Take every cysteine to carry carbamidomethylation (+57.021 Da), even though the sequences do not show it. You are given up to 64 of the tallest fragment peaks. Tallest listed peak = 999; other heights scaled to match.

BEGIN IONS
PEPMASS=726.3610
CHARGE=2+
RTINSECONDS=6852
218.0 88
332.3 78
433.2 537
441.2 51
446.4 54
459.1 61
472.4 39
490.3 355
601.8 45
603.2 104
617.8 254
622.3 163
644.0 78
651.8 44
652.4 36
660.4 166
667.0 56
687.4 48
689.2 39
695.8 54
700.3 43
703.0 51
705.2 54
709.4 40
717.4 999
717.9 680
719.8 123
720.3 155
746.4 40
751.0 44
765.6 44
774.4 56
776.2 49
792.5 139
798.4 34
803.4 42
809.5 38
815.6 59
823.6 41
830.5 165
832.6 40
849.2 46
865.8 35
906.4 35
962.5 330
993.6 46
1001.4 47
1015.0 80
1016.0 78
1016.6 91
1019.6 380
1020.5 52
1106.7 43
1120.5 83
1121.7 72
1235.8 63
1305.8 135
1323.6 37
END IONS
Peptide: DTELYLGGLGTNAK, 0.99
Theoretical neutral mass: 1450.7304 Da | Intensity explained: 46% | Bond coverage: 11 of 13
Peak assignments: 218.0 y2+, 332.3 y3+, 433.2 y4+, 441.2 b4-H2O+, 459.1 b4+, 472.4 y5-H2O+, 490.3 y5+, 603.2 y6+, 622.3 b5+, 660.4 y7+, 774.4 b7-H2O+, 792.5 b7+, 830.5 y9+, 962.5 b9+, 993.6 y10+, 1001.4 b10-H2O+, 1019.6 b10+, 1020.5 b10+ iso1, 1106.7 y11+, 1120.5 b11+, 1235.8 y12+, 1305.8 b13+

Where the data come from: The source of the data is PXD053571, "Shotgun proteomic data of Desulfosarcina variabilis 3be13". The sample comes from Desulfosarcina variabilis str. Montpellier. The sample: strain: 3be13; material: cell pellet. The sample was digested using trypsin. Instrument: Bruker Daltonics amaZon series. MS2 resolution: low (0.5 m/z tolerance).